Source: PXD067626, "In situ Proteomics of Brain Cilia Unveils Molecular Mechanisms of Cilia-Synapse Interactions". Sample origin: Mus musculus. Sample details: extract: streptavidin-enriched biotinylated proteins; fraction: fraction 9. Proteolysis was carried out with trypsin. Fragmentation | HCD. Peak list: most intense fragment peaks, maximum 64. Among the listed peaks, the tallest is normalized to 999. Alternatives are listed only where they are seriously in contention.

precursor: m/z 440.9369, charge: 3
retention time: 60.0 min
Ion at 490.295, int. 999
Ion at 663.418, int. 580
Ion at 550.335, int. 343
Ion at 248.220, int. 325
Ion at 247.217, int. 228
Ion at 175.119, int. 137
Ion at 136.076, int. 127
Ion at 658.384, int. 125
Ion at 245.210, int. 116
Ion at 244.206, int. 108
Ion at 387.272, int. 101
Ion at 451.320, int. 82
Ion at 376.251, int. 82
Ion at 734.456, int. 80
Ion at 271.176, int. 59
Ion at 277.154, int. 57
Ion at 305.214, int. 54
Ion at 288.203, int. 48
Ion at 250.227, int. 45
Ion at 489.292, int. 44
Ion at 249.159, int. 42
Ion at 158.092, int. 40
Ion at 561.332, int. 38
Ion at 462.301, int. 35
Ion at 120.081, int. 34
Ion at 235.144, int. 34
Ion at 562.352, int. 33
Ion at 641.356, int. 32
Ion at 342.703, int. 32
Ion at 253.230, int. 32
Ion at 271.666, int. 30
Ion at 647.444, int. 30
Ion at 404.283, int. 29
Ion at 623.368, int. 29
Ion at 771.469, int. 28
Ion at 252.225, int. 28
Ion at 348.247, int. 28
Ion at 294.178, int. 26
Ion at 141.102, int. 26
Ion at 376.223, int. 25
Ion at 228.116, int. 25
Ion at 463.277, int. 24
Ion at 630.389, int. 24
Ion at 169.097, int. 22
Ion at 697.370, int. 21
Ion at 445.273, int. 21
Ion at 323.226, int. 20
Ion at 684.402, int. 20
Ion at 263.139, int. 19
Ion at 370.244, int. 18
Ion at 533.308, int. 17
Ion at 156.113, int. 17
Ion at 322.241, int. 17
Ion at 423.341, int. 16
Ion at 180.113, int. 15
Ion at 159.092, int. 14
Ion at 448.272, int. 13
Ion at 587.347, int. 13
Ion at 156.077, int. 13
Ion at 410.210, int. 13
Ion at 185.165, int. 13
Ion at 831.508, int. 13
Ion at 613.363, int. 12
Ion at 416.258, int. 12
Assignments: 175.119 y1 +R; 288.203 y2 +L; 387.272 y3 +V; 550.335 y4 +Y; 663.418 y5 +L; 734.456 y6 +A; 831.508 y7 +P; 416.258 y7^2+; 376.251 b1 +(tmtpro)-A; 490.295 b2 +N; 587.347 b3 +P; 658.384 b4 +A; 771.469 b5 +L; 158.092 y1-NH3; 271.176 y2-NH3; 370.244 y3-NH3; 533.308 y4-NH3; 641.356 b4-NH3; 462.301 a2; 630.389 a4; 141.102 int PA-CO; 169.097 int PA; 235.144 int YV-CO; 249.159 int LY-CO; 263.139 int YV; 277.154 int LY; 376.223 int LYV; 136.076 immonium Y; 305.214 intact tag
Hits: {"(tmtpro)-ANPALYVLR": "confident"}
Modified residues: a TMTpro tag on the N-terminus
Chemical formula: C55[13C]7H102N14[15N]2O15
Backbone bonds with an ion: 8 of 8
Species: Mus musculus
Neutral mass: 1319.789 Da